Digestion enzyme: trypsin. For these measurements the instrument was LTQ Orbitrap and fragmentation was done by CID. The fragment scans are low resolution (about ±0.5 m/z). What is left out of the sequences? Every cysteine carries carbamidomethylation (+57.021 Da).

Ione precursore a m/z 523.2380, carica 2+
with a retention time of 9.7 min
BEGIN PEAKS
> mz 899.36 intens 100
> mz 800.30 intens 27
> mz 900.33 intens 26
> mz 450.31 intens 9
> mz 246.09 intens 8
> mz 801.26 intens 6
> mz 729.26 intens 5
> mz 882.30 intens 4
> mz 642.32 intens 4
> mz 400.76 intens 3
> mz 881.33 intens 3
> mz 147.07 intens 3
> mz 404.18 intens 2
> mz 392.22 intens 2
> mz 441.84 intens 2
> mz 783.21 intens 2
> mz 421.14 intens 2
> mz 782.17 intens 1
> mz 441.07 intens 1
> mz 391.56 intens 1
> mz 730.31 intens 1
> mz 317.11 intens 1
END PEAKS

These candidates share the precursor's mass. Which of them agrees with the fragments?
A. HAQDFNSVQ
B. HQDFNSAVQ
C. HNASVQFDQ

B fits best. Matches (b and y ions) = 6 for A, 10 for B and 4 for C.

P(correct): 0.99
Assignments:
y1 147.07
y2 246.09
y3 317.11
y4 404.18
b5 642.32
b6 729.26
b7 800.30
b7^2 400.76
b8 899.36
b8^2 450.31
b8-H2O 881.33
b8-NH3 882.30
b6+i 730.31
b7+i 801.26
b8+i 900.33